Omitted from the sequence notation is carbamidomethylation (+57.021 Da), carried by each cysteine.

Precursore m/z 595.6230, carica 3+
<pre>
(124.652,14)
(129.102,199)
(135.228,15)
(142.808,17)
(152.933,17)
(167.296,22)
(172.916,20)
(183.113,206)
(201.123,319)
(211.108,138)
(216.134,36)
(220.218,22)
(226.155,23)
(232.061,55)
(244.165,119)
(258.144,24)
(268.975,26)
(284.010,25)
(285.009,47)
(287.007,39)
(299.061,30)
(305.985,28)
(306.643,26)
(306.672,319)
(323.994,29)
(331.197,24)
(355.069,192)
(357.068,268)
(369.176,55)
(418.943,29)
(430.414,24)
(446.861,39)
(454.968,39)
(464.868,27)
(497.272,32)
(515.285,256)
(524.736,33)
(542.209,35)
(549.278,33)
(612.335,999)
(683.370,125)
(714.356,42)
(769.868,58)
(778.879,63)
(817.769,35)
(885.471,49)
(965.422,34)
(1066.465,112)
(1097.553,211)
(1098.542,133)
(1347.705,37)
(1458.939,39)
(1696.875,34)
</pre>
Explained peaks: 244.165 y(2), 331.197 y(3), 515.285 y(5), 258.144 y(5)++, 612.335 y(6), 306.672 y(6)++, 683.370 y(7), 885.471 y(9), 1097.553 y(11), 549.278 y(11)++, 714.356 y(14)++, 778.879 y(15)++, 129.102 y(1)-H2O, 226.155 y(2)-H2O, 497.272 y(5)-H2O, 769.868 y(15)-H2O++, 211.108 b(2)-H2O, 542.209 b(5)-H2O, 201.123 a(2), 216.134 internal-SK, 369.176 internal-PPSS
Ranked matches:
#1 EVEDSKPDTTAPPSSPK: firm
Mods: none
Elemental formula: C75H121N19O31
Calculated mass: 1783.8476 Da
Precursor mass error: -0.2 ppm
Share of listed intensity explained: 65%
Backbone bonds with an ion: 9 of 16
Protein match: Calnexin (CANX, P27824)
Position in protein: 41-57
Protein's organism: Homo sapiens
Precursor neutral mass: 1783.847 Da
Order taken from the database: E1-V2, D4-K6, P7-D8, P13-S14, P16-K17

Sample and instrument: Biological source: Homo sapiens. The experiment used HCD for fragmentation.